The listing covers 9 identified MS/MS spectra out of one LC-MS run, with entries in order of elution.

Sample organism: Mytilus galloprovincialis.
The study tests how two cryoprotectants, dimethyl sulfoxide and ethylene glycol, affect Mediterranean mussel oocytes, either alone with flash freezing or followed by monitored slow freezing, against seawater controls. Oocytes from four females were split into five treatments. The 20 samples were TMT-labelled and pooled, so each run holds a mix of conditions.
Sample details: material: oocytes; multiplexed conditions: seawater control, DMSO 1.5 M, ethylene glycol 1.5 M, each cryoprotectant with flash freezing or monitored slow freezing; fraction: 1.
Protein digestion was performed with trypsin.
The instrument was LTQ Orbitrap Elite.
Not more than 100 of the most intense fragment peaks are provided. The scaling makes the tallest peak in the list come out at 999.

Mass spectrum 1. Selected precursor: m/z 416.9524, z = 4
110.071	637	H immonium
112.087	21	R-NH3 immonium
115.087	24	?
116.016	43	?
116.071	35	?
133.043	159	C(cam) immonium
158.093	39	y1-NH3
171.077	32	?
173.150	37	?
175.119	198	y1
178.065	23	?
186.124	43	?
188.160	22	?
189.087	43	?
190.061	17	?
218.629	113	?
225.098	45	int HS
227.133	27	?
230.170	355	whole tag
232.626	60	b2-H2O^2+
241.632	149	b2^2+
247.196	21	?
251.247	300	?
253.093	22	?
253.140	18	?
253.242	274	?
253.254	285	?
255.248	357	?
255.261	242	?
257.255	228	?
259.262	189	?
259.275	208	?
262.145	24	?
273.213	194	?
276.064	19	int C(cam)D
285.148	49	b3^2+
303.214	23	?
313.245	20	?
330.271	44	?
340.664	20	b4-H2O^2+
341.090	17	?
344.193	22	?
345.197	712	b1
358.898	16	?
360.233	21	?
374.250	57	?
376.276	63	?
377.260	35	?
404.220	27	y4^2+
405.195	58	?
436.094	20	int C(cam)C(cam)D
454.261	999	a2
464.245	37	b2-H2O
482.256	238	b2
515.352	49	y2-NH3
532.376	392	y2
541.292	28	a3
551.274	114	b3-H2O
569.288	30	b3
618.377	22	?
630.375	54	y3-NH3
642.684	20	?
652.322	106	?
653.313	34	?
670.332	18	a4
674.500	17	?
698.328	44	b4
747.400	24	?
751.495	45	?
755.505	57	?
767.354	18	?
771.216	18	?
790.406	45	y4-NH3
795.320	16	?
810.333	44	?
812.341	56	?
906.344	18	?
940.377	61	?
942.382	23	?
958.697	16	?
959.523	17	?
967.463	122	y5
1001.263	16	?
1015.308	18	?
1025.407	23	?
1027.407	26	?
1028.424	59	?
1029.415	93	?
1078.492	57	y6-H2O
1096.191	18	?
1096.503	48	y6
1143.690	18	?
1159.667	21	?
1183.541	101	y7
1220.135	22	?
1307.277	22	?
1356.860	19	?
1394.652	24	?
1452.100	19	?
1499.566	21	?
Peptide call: (tmt)-DHSEC(cam)C(cam)DK(tmt)R
ID confidence: 0.99

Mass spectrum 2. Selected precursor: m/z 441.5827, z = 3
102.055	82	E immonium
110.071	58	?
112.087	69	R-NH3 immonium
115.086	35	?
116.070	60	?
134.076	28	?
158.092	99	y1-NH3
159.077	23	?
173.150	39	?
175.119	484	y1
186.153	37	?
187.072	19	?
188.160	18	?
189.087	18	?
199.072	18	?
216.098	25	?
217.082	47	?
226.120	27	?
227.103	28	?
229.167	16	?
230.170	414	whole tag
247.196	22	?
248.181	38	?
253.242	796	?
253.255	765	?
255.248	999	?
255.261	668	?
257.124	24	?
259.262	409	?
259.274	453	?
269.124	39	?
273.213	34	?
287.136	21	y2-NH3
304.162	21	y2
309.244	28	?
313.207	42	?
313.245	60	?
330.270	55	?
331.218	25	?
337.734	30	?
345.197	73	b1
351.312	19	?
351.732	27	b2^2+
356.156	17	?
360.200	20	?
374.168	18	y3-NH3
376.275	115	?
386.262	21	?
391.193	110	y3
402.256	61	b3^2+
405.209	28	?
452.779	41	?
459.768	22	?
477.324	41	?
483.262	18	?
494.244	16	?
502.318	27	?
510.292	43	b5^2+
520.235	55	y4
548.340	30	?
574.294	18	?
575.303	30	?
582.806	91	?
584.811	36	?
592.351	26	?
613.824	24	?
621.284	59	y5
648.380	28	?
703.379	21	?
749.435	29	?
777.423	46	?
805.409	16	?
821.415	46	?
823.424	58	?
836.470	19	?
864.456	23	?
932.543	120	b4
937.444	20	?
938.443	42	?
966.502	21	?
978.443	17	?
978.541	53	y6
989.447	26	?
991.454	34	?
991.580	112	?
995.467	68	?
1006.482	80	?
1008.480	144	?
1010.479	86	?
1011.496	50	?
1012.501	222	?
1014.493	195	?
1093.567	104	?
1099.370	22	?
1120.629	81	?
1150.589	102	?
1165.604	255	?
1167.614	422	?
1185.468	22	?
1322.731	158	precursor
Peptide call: (tmt)-DK(tmt)TESER
ID confidence: 0.90

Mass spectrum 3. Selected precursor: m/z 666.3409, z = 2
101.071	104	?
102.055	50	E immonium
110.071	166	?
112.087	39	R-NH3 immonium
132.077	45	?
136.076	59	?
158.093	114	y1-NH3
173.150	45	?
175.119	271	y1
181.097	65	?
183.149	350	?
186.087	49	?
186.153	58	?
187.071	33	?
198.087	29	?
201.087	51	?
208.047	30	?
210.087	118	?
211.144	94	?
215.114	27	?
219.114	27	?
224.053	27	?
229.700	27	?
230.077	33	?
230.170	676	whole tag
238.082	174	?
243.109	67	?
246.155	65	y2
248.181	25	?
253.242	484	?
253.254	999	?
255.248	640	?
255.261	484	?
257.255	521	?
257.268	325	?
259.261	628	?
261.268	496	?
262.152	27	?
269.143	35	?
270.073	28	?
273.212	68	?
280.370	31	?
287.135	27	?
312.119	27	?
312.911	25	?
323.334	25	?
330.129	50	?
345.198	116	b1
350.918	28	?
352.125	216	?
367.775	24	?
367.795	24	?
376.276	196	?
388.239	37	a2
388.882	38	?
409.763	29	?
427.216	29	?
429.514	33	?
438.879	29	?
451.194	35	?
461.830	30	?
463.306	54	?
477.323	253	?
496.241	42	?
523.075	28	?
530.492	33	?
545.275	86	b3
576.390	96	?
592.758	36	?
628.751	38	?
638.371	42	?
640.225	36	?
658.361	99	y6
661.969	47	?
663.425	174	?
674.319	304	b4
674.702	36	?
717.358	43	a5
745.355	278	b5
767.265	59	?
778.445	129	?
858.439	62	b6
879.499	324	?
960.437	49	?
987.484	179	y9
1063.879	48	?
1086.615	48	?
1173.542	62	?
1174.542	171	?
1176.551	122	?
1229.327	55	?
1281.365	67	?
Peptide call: (tmt)-DAEEALNNAR
ID confidence: 0.90

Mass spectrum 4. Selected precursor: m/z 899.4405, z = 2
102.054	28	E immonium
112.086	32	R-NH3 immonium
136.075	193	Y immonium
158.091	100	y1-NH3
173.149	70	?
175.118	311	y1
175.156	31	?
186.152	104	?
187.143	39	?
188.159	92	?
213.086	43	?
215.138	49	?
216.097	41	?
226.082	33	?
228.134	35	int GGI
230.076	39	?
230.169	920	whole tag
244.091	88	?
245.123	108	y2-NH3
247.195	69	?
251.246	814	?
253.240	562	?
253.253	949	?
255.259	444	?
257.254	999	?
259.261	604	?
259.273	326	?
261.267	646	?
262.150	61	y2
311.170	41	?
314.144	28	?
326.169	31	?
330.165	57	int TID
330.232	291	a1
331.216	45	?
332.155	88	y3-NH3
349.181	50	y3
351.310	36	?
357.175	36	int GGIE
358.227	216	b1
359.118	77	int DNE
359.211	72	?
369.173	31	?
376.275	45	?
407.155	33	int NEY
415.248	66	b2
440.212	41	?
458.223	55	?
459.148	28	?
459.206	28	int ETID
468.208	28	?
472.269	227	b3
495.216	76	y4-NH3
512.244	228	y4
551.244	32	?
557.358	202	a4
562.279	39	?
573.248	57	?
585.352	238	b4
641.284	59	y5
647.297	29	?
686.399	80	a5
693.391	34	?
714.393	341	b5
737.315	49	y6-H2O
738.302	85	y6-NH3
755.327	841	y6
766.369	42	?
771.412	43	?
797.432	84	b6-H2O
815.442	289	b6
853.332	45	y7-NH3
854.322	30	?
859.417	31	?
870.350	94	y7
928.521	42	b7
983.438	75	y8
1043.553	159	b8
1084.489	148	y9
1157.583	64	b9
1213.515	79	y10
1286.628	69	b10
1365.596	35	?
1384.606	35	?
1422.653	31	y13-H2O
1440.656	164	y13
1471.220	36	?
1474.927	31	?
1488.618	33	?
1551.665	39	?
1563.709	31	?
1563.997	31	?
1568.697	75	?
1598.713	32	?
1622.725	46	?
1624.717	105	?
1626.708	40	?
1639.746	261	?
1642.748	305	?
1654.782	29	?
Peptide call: (tmt)-QGGIETIDNEYSSR
ID confidence: 0.99

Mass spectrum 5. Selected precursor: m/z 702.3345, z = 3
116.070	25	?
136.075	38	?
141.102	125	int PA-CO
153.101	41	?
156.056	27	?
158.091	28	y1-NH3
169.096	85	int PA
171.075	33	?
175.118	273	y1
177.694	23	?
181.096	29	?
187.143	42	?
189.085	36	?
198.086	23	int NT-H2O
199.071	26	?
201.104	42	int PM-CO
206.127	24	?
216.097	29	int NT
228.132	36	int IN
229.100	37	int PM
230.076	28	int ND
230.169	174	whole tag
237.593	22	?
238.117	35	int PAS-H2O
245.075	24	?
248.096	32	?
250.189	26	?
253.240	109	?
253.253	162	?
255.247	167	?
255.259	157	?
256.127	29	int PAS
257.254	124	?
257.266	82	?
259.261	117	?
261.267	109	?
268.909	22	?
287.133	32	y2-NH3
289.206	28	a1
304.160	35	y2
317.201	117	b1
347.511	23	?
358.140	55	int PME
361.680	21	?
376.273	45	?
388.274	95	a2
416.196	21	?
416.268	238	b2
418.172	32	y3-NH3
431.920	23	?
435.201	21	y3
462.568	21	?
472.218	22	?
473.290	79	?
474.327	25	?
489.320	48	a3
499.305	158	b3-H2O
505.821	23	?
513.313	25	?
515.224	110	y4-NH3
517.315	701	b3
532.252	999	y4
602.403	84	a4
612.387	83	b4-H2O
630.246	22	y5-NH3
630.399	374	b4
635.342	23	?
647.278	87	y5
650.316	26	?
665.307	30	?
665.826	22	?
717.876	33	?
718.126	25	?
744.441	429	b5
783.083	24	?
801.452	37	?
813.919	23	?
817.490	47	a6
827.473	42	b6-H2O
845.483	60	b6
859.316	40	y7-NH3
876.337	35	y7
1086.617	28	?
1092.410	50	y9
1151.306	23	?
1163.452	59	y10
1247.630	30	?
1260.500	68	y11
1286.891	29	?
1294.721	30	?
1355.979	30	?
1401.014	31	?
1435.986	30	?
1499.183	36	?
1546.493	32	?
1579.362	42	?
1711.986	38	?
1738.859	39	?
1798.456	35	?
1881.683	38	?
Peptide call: (tmt)-SVTINTPASENDDPMER
ID confidence: 0.99

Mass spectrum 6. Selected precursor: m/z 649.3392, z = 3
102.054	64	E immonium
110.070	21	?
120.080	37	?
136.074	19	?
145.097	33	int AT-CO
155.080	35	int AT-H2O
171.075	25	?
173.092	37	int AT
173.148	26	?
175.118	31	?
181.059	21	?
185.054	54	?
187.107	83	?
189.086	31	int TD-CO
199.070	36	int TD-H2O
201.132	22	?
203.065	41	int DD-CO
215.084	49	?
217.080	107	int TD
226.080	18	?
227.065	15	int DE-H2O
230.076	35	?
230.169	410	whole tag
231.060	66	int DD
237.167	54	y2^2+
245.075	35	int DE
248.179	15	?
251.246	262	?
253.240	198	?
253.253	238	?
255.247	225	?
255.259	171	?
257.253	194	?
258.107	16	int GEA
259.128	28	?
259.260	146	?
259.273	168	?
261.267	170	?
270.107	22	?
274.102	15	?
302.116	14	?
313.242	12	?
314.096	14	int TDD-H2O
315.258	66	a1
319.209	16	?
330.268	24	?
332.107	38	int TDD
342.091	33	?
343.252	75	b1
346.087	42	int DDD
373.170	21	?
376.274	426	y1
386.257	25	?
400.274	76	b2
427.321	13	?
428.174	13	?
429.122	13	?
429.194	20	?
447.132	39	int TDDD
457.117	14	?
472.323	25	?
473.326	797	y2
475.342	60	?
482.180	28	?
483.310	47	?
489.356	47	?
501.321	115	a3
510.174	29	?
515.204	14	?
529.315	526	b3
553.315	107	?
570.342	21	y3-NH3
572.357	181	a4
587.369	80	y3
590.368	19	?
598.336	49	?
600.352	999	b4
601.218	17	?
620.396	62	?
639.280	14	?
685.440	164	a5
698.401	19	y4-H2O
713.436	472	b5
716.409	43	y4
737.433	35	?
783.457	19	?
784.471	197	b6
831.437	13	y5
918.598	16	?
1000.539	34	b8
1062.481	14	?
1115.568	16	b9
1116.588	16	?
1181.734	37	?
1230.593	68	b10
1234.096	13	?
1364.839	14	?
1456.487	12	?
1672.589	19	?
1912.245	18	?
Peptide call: (tmt)-IGEAIATDDDENPK(tmt)
ID confidence: 0.99

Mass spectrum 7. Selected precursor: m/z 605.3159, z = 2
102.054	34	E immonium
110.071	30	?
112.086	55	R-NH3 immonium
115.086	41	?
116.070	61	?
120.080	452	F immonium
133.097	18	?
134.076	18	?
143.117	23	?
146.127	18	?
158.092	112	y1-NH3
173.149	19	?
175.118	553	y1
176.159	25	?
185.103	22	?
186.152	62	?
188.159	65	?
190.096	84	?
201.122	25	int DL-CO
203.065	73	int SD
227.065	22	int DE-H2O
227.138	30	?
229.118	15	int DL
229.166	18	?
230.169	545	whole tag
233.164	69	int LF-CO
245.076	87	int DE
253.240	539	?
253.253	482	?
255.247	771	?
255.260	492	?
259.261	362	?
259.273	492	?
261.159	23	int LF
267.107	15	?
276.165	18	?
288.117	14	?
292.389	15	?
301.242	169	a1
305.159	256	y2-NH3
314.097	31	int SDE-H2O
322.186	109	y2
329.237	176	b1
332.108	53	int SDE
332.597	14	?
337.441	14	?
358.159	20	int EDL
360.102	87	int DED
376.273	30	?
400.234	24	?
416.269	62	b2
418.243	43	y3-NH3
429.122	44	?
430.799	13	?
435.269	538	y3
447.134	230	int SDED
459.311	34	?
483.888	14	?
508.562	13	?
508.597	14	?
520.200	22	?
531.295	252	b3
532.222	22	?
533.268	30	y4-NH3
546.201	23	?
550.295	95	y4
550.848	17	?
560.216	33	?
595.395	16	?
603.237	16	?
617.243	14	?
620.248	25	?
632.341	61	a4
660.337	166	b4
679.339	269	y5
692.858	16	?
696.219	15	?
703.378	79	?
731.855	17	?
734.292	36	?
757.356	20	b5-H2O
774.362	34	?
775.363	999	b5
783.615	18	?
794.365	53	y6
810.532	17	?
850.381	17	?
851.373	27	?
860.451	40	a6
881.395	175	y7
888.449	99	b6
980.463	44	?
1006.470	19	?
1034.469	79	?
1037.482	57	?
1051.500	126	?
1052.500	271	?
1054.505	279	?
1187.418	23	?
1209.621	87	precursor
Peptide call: (tmt)-VSDEDLFR
ID confidence: 0.99

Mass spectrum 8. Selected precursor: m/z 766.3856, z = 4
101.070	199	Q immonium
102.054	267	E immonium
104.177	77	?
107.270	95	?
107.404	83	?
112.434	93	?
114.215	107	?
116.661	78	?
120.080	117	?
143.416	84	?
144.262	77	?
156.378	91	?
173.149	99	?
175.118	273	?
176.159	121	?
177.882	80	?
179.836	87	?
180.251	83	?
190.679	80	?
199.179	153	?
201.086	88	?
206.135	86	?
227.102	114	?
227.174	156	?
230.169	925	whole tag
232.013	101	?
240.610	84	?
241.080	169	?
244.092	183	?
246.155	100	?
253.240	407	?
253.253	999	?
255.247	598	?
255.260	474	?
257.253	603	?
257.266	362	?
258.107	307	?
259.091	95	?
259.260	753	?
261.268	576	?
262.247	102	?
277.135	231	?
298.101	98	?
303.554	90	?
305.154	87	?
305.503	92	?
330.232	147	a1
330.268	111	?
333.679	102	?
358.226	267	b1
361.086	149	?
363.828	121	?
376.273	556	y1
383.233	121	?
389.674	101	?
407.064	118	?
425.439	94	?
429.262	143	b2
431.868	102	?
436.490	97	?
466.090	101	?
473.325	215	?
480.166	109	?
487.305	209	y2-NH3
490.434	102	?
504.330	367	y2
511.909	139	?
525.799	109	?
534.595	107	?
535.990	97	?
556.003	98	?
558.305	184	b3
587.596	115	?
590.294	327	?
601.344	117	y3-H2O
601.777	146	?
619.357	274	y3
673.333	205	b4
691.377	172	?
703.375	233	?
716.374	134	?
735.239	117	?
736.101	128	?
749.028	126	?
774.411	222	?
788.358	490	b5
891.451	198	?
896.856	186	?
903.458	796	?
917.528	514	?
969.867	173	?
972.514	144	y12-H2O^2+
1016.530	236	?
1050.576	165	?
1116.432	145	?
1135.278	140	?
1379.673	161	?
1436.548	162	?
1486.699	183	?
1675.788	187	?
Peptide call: (tmt)-QAEDDNQALK(tmt)DQLEEEEDQK(tmt)
ID confidence: 0.90

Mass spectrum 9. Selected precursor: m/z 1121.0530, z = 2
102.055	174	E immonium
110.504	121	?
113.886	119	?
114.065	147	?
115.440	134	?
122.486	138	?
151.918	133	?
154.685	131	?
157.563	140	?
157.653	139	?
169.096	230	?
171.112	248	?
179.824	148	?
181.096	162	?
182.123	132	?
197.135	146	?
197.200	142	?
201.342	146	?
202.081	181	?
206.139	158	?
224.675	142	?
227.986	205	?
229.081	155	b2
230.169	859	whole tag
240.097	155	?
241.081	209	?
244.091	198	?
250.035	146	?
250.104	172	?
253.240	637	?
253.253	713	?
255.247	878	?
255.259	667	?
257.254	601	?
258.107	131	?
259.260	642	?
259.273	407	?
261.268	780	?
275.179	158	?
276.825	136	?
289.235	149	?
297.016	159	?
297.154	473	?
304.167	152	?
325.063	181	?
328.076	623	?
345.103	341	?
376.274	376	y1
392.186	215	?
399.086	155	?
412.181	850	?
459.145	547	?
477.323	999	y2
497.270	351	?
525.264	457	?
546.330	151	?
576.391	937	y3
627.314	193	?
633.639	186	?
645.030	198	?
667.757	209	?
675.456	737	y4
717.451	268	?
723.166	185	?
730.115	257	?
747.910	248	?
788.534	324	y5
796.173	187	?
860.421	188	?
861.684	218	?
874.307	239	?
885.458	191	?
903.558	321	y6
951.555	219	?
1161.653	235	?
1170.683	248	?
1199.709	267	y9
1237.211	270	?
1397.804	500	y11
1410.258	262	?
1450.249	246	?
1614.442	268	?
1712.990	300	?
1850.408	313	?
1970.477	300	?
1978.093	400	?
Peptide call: (ac)-ADNDEQEPTPAQDIVVTK(tmt)
ID confidence: 0.99